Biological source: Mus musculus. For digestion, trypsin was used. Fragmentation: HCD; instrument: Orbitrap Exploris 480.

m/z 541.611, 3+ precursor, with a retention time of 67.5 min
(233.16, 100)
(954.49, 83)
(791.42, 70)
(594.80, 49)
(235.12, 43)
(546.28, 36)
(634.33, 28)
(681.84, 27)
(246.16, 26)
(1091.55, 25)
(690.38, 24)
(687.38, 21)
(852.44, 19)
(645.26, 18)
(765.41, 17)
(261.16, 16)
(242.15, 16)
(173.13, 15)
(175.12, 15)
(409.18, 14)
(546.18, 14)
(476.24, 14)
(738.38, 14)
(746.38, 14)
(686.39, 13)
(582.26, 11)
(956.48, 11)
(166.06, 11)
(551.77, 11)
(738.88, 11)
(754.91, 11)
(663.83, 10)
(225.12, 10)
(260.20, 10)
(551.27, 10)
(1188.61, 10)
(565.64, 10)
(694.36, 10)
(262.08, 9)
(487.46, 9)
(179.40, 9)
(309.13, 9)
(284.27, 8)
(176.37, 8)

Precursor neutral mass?
1621.811 Da, where the mass equals 3 times (m/z − 1.00728).

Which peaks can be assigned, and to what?
y(1) +R = 175.12, y(2) +A = 246.16, y(4) +TE = 476.24, y(6) +TL = 690.38, y(7) +T = 791.42, y(8) +Y = 954.49, y(9) +H = 1091.55, y(9) 2+ = 546.28, y(10) +P = 1188.61, y(10) 2+ = 594.80, y(12) 2+ +SS = 681.84, y(13) 2+ +L = 738.38, b(2) +FL = 261.16, a(2) = 233.16, PH internal = 235.12, SSPH internal = 409.18

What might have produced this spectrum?
1. FLSSPHYTTLTEAR (99%)

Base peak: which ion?
Ion: a(2). m/z: 233.16. Corresponds to the first 2 residues (FL), charge 1+, minus CO.